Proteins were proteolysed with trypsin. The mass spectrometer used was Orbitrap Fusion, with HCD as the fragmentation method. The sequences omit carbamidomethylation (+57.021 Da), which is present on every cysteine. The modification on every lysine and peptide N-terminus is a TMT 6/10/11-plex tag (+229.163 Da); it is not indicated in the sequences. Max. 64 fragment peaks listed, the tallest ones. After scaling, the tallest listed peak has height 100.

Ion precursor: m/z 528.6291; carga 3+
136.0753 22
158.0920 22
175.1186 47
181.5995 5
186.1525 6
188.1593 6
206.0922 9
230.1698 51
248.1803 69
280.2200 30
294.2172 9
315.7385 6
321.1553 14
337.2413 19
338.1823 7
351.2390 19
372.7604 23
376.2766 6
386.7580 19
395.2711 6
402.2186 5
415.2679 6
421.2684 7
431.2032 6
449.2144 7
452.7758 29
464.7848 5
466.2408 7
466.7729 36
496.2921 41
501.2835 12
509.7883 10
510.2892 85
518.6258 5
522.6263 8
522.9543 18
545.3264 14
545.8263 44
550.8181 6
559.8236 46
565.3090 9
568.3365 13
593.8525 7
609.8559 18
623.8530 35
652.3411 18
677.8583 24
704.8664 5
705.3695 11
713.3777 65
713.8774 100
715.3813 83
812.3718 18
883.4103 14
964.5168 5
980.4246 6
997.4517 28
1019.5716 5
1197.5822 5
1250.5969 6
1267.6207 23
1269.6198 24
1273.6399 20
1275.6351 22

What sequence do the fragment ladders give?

Neutral precursor mass: 1582.865 Da, from m/z 528.6291 at charge 3+.

Here is the y series, read from the C-terminus and starting from water plus a proton (19.018):
y1 175.1186: +156.1008 = R
y2 338.1823: +163.0637 = Y
y3 466.2408: +128.0585 = Q
y4 565.3090: +99.0682 = V
y5 652.3411: +87.0321 = S
y6 812.3718: +160.0307 = C(+57.02)
y7 883.4103: +71.0385 = A
y8 997.4517: +114.0414 = N
Between the last y ion and the whole peptide (MH+): 586.42 = K(+229.16) with the terminal +229.16

The peptide KNACSVQYR is the match, with a theoretical mass of 1582.866 Da.

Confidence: almost certain
Labelled peaks: {"136.08": "imm. Y", "158.09": "y1-NH3", "175.12": "y1", "230.17": "tag ion", "294.22": "b1++", "321.16": "y2-NH3", "338.18": "y2", "351.24": "b2++", "386.76": "b3++", "449.21": "y3-NH3", "466.24": "y3", "466.77": "b4++", "501.28": "b5-H2O++", "510.29": "b5++", "522.63": "precursor-H2O+++", "522.95": "precursor-NH3+++", "550.82": "b6-H2O++", "559.82": "b6++", "565.31": "y4", "623.85": "b7++", "652.34": "y5", "812.37": "y6", "883.41": "y7", "980.42": "y8-NH3", "997.45": "y8", "1019.57": "b5"}